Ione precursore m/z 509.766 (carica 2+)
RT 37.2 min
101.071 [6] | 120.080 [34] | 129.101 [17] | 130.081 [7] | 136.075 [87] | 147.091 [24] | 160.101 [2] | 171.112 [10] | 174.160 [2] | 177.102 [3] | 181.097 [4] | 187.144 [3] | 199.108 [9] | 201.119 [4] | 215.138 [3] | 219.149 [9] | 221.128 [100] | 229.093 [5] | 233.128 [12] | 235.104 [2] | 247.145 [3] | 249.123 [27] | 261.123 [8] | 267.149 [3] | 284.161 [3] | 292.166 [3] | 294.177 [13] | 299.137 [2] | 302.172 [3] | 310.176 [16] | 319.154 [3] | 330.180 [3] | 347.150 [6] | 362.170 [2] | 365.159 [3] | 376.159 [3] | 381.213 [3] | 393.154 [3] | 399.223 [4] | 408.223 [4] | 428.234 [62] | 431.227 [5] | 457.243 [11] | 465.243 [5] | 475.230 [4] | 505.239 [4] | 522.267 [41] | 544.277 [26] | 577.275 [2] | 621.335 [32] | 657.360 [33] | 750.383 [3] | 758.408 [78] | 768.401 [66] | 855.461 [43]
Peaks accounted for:
  120.080 imm. F
  129.101 y1-H2O+
  136.075 imm. Y
  171.112 int PT-CO
  181.097 int PT-H2O
  187.144 int TL-CO
  199.108 int PT
  215.138 int TL
  233.128 a2+
  261.123 b2+
  284.161 int TLS-H2O
  292.166 y2-H2O+
  302.172 int TLS
  310.176 y2+
  362.170 b3+
  399.223 int PTLS
  428.234 y7++
  457.243 y3+
  544.277 y4+
  657.360 y5+
  758.408 y6+
  855.461 y7+
Top candidate: YPTLSFYK
Reliability: 99%
Formula: C51H71N9O13
Intensity explained: 54%
Measured neutral mass: 1017.517 Da
Stretches of unproven order: Y7-K8

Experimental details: Enzymatic digestion was performed using trypsin.